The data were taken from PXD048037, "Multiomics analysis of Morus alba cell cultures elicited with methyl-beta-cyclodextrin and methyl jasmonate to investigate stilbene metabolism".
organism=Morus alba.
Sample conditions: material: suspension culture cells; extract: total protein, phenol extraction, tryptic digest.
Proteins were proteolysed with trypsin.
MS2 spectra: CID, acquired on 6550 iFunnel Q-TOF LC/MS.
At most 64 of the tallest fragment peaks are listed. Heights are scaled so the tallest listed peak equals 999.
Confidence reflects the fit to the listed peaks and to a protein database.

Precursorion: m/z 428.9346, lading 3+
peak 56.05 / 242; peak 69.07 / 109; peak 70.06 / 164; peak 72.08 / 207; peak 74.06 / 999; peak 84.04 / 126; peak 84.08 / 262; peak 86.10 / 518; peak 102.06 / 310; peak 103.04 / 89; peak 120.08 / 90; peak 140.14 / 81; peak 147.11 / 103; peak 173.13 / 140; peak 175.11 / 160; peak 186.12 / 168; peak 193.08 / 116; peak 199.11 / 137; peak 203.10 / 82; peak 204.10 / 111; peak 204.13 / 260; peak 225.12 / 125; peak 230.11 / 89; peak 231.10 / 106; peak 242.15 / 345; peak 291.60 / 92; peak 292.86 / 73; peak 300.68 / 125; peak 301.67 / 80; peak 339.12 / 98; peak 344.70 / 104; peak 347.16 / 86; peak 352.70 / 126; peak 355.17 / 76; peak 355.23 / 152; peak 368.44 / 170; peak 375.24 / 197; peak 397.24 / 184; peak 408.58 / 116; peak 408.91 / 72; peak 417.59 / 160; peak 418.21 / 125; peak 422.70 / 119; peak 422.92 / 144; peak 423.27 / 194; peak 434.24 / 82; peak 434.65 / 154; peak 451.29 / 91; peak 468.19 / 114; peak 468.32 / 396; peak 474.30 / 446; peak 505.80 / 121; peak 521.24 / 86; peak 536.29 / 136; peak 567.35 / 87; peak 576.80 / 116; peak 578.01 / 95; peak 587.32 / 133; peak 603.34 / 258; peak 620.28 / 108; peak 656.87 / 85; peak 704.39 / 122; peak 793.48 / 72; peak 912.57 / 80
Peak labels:
| m/z | ion |
|---|---|
| 147.11 | y1 |
| 74.06 | y1 2+ |
| 204.13 | y2 |
| 375.24 | y3 |
| 474.30 | y4 |
| 603.34 | y5 |
| 704.39 | y6 |
| 352.70 | y6 2+ |
| 242.15 | b2 |
| 355.23 | b3 |
| 468.32 | b4 |
| 186.12 | y2-H2O |
| 225.12 | b2-NH3 |
| 451.29 | b4-NH3 |
| 793.48 | b7-H2O |
| 422.92 | parent-H2O 3+ |
| 203.10 | int(TE-CO) |
| 231.10 | int(TE) |
| 72.08 | Imm-V |
| 84.04 | Imm-E-H2O |
| 86.10 | Imm-L/I |
| 102.06 | Imm-E |
Peptide call: IQLLLTEVK[Carbamyl]GK
Reliability: 0.85
Could also be: another sequence or form (prob. 0.15)
Modified residues: carbamylation on K9
Elemental formula: C58H105N15O17
Explained intensity: 51%
Bonds covered: 9 of 10
Precursor neutral mass: 1283.782 Da